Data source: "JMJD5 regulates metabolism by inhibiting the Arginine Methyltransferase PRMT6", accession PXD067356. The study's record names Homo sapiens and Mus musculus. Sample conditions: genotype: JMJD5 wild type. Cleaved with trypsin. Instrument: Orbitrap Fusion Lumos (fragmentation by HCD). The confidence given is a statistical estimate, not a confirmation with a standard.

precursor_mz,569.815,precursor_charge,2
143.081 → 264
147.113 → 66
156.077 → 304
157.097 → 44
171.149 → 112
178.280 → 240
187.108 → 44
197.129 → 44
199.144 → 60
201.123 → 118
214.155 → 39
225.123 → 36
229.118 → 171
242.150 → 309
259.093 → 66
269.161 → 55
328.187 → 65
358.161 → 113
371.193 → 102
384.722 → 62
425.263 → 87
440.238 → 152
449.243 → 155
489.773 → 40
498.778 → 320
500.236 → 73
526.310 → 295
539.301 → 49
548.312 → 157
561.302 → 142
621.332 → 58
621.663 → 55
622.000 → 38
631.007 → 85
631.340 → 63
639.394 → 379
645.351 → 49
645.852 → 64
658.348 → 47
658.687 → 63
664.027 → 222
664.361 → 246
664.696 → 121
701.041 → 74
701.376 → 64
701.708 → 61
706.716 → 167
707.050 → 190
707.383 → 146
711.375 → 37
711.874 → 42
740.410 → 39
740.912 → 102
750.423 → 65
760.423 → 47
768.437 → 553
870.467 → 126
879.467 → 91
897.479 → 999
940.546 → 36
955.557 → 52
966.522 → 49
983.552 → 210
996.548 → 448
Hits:
- [Carbamyl]-VVEELTRIH (confidence 80%)
Precursor neutral mass: 1137.615 Da
Annotation: y1 156.077, y2 269.161, y3 425.263, y4 526.310, y5 639.394, y6 768.437, y6++ 384.722, y7 897.479, y7++ 449.243, y8 996.548, y8++ 498.778, b1 143.081, b2 242.150, b3 371.193, b4 500.236, b7 870.467, b8 983.552, y6-H2O 750.423, y7-H2O 879.467, y7-H2O++ 440.238, y8-H2O++ 489.773, b8-NH3 966.522, a2 214.155, a8 955.557, precursor-NH3++ 561.302, internal VE-CO 201.123, internal VE 229.118, internal EE 259.093, internal VEE 358.161